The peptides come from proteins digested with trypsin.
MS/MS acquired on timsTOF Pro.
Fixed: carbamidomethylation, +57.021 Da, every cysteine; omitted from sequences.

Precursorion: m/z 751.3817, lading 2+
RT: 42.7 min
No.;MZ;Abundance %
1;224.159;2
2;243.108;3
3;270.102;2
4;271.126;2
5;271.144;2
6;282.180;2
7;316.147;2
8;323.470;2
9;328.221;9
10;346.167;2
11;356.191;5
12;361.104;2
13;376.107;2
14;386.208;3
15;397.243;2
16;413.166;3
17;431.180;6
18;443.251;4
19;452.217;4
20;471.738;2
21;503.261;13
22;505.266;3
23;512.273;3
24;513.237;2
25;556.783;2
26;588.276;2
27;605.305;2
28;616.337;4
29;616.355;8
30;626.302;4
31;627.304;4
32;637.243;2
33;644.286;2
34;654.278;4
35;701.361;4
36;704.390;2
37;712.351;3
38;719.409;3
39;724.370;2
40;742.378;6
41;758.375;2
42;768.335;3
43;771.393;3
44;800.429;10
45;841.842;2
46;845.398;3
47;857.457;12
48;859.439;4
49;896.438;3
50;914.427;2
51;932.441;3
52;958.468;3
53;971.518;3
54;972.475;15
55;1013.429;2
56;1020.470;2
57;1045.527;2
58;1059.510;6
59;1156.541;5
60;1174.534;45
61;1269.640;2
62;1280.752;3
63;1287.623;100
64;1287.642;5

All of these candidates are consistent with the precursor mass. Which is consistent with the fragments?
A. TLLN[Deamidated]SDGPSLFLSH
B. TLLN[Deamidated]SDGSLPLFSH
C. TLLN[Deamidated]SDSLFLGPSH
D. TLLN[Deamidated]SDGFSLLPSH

The answer is A, TLLN[Deamidated]SDGPSLFLSH. Matches (b and y ions) = 12 for A, 10 for B, 8 for C and 9 for D.

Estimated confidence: 99%
Ion assignments: y2 (243.108), internal LN[Deamidated]S (316.147), b3 (328.221), y3 (356.191), b4 (443.251), y4 (503.261), b5-H2O (512.273), y5 (616.337), b6-H2O (627.304), precursor-H2O^2+ (742.378), y7 (800.429), y8 (857.457), y9 (972.475), y10 (1059.510), y11-H2O (1156.541), y11 (1174.534), y12 (1287.623)